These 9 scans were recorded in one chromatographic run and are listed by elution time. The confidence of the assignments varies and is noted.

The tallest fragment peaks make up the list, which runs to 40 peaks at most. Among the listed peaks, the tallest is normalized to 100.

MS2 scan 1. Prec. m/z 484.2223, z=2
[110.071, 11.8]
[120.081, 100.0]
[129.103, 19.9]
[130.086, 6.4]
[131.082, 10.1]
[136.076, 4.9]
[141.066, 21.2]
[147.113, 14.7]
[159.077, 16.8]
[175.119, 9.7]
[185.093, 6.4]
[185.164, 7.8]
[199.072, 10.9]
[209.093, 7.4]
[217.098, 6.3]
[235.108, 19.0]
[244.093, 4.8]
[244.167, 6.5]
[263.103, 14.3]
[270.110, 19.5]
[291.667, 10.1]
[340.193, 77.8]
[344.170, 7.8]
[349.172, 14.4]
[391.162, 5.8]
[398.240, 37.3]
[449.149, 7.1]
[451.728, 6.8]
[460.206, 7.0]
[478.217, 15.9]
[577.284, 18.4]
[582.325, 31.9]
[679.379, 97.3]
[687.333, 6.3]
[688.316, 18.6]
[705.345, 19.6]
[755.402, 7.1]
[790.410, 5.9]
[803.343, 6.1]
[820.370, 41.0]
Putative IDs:
1. FN[Deamidated]QVESDK (99%)
Elemental formula: C41H62N10O17 | Explained intensity: 45%
Peak annotations: 147.113 -> y1; 349.172 -> y3; 478.217 -> y4; 577.284 -> y5; 705.345 -> y6; 820.370 -> y7; 263.103 -> b2; 391.162 -> b3; 129.103 -> y1-18; 130.086 -> y1-17; 460.206 -> y4-18; 687.333 -> y6-18; 688.316 -> y6-17; 344.170 -> y6-18^2; 803.343 -> y7-17; 235.108 -> a2; 244.093 -> int(N[Deamidated]Q); 120.081 -> F immonium

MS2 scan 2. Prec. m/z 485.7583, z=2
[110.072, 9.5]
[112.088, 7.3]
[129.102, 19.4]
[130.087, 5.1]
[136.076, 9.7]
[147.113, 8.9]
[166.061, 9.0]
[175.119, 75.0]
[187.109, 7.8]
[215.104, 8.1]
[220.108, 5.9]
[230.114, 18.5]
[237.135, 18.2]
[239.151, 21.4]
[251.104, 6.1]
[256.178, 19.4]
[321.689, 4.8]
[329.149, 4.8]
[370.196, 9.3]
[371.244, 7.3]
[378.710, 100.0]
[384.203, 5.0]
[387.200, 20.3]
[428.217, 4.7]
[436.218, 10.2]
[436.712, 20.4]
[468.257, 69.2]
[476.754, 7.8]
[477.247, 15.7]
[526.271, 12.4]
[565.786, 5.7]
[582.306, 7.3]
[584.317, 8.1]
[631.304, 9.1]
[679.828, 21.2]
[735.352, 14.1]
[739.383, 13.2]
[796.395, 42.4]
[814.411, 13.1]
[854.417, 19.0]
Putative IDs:
1. VDNVRPDR (99%)
Elemental formula: C39H67N15O14 | Explained intensity: 66% | Cleavage: one end was not made by the enzyme
Peak annotations: 175.119 -> y1; 387.200 -> y3; 321.689 -> y5^2; 378.710 -> y6^2; 436.218 -> y7^2; 215.104 -> b2; 329.149 -> b3; 428.217 -> b4; 584.317 -> b5; 796.395 -> b7; 526.271 -> y4-17; 739.383 -> y6-17; 370.196 -> y6-17^2; 854.417 -> y7-17; 187.109 -> a2; 476.754 -> prec-18^2; 477.247 -> prec-17^2; 256.178 -> int(VR); 468.257 -> int(VRPD); 112.088 -> R-17 immonium

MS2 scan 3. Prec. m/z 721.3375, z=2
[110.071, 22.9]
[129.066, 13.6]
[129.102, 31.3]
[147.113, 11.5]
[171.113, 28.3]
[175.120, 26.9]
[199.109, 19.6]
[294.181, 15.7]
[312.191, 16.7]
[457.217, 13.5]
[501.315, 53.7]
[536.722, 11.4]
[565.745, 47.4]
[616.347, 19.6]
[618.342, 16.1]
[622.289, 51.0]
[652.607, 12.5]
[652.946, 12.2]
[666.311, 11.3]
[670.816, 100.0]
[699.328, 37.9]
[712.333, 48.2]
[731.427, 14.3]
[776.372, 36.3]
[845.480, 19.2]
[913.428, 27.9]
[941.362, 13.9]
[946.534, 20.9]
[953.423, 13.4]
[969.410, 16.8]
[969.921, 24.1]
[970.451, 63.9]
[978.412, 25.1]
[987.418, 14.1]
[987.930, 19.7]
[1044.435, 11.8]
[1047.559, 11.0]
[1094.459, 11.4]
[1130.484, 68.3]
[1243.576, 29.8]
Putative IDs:
1. TPLC[Carbamidomethyl]GHC[Carbamidomethyl]N[Deamidated]NVIR (99%)
Elemental formula: C58H96N20O19S2 | Explained intensity: 68%
Peak annotations: 175.120 -> y1; 501.315 -> y4; 616.347 -> y5; 776.372 -> y6; 913.428 -> y7; 457.217 -> y7^2; 970.451 -> y8; 1130.484 -> y9; 565.745 -> y9^2; 1243.576 -> y10; 622.289 -> y10^2; 670.816 -> y11^2; 199.109 -> b2; 312.191 -> b3; 666.311 -> b6; 941.362 -> b8; 953.423 -> y8-17; 294.181 -> b3-18; 171.113 -> a2; 712.333 -> prec-18^2; 110.071 -> H immonium

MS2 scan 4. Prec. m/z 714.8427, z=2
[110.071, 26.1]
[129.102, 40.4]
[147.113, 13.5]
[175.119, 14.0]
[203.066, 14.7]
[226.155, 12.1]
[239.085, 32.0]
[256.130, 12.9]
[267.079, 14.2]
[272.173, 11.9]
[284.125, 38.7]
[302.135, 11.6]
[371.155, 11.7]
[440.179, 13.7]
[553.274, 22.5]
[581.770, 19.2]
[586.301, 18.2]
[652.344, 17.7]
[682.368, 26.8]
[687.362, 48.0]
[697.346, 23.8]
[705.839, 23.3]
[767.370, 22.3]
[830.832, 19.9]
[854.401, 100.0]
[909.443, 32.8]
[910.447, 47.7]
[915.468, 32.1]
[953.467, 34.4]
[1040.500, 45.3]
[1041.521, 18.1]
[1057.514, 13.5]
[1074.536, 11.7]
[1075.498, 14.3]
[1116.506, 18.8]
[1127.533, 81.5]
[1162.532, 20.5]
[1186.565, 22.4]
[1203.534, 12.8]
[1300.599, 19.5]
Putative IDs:
1. KPSPFDSGVYTCK (80%)
Peak annotations: 147.113 -> y1; 1116.506 -> y10; 1203.534 -> y11; 1300.599 -> y12; 226.155 -> b2; 915.468 -> b9; 129.102 -> y1-18; 1162.532 -> b11-17; 581.770 -> b11-17^2; 705.839 -> prec-18^2

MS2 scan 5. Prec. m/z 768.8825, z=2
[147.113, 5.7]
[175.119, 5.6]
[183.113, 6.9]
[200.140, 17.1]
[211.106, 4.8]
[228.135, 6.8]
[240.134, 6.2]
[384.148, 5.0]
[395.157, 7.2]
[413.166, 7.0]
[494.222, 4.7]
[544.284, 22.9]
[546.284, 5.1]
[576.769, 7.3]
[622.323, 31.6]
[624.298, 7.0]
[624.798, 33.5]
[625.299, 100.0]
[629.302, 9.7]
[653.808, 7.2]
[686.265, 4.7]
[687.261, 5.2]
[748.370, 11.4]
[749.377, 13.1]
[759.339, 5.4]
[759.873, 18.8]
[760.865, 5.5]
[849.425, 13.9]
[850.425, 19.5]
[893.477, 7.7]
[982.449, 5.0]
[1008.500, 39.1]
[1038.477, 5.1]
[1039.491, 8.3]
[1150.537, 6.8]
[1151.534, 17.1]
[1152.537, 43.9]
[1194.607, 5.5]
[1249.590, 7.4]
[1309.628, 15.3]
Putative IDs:
1. QVDSVN[Deamidated]GTLPSYQK (90%)
Elemental formula: C66H105N17O25 | Explained intensity: 28%
Peak annotations: 147.113 -> y1; 622.323 -> y5; 893.477 -> y8; 1008.500 -> y9; 1194.607 -> y11; 1309.628 -> y12; 228.135 -> b2; 211.106 -> b2-17; 413.166 -> b4-17; 200.140 -> a2; 759.873 -> prec-18^2

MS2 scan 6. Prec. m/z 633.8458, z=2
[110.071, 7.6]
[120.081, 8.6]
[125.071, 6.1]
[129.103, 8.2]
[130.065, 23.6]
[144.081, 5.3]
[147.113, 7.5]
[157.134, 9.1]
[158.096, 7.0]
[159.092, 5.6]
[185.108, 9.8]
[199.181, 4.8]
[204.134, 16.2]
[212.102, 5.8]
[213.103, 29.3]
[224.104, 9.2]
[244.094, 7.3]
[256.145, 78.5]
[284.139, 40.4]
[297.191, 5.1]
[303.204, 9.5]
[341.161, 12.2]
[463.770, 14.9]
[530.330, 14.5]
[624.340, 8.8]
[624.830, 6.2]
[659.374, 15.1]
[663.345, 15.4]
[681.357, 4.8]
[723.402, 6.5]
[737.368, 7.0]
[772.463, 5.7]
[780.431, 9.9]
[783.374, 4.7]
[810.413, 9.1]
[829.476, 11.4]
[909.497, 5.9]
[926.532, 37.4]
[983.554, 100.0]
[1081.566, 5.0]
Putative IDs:
1. [Delta:H(2)C(2)]-AWGPGLEGGIVGK (60%)
Peak annotations: 147.113 -> y1; 204.134 -> y2; 303.204 -> y3; 530.330 -> y6; 659.374 -> y7; 772.463 -> y8; 829.476 -> y9; 926.532 -> y10; 463.770 -> y10^2; 983.554 -> y11; 284.139 -> b2; 341.161 -> b3; 737.368 -> b7; 129.103 -> y1-18; 909.497 -> y10-17; 256.145 -> a2; 212.102 -> int(GPG); 244.094 -> int(EGG); 159.092 -> W immonium

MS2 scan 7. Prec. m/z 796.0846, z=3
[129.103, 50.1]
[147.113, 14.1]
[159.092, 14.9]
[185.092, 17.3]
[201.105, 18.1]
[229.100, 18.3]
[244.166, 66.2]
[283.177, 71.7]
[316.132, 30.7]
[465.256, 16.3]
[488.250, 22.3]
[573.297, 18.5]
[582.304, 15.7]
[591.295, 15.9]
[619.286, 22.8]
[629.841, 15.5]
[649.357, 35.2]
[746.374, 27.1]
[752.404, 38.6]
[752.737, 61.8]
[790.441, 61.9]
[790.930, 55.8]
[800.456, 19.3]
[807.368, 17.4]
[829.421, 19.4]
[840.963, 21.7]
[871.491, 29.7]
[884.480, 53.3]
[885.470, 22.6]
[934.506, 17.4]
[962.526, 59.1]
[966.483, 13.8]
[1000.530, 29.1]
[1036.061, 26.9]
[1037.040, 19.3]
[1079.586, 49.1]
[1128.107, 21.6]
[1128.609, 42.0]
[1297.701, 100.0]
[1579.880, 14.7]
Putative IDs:
1. MPSFGVSTPGKPSLEASLEVGAPK (75%)
Peak annotations: 147.113 -> y1; 244.166 -> y2; 800.456 -> y8; 871.491 -> y9; 1000.530 -> y10; 1297.701 -> y13; 649.357 -> y13^2; 1579.880 -> y16; 790.441 -> y16^2; 840.963 -> y17^2; 884.480 -> y18^2; 962.526 -> y20^2; 1036.061 -> y21^2; 1079.586 -> y22^2; 1128.107 -> y23^2; 752.404 -> y23^3; 229.100 -> b2; 316.132 -> b3; 619.286 -> b6; 807.368 -> b8; 129.103 -> y1-18; 201.105 -> a2; 591.295 -> a6; 185.092 -> int(PS); 283.177 -> int(PGK); 488.250 -> int(PSFGV); 752.737 -> y23^3+i; 1128.609 -> y23^2+i

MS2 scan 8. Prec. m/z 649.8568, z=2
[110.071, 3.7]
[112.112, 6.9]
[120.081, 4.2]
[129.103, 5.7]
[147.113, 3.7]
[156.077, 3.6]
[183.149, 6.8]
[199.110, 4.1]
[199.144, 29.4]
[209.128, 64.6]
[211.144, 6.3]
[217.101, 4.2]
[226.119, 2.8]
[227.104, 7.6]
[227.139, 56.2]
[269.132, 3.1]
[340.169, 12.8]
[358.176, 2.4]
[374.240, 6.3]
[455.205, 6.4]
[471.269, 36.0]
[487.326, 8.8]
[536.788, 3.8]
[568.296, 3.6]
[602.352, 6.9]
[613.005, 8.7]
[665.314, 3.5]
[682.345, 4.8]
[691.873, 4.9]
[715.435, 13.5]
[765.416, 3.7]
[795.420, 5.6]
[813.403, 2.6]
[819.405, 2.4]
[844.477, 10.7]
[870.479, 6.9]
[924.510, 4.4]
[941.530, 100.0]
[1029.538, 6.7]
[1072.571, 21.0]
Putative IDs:
1. [Delta:H(2)C(2)]-ISMPEIDLNLK (85%)
Explained intensity: 83%
Peak annotations: 147.113 -> y1; 374.240 -> y3; 487.326 -> y4; 602.352 -> y5; 715.435 -> y6; 844.477 -> y7; 941.530 -> y8; 471.269 -> y8^2; 1072.571 -> y9; 536.788 -> y9^2; 227.139 -> b2; 358.176 -> b3; 129.103 -> y1-18; 924.510 -> y8-17; 209.128 -> b2-18; 340.169 -> b3-18; 112.112 -> a1; 199.144 -> a2; 199.110 -> int(PE-28); 227.104 -> int(PE); 568.296 -> int(PEIDL); 682.345 -> int(PEIDLN)

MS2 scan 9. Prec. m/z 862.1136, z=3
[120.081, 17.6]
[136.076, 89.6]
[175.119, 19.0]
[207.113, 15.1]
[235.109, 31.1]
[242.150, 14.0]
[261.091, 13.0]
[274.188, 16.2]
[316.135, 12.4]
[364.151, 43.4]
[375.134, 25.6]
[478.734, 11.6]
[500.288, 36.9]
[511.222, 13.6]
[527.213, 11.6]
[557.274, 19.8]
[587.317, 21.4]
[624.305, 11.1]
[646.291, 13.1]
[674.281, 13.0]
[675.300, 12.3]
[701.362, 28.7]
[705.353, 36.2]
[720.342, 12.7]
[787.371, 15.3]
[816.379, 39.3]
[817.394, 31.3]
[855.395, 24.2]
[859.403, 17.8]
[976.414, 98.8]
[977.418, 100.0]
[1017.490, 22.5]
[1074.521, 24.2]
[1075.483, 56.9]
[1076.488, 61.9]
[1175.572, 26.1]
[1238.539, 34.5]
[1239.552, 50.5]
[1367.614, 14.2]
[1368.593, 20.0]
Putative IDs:
1. MENILSGNPLLNLTGPSQPQAN[Deamidated]FK (60%)
2. MENILSGNPLLNLTGPSQPQ[Deamidated]ANFK (5%)
Same sequence; the site is what is uncertain.
Peak annotations under the best match: 705.353 -> y6; 1017.490 -> y9; 1074.521 -> y10; 1175.572 -> y11; 261.091 -> b2; 375.134 -> b3; 859.403 -> b8; 120.081 -> F immonium

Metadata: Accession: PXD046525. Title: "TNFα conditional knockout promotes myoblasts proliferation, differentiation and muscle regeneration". Species sampled: Mus musculus. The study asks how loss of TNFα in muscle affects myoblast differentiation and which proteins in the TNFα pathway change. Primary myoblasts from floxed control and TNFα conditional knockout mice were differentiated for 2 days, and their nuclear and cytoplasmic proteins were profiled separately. Cleavage enzyme: trypsin. Instrument = Orbitrap Exploris 480; fragmentation = HCD.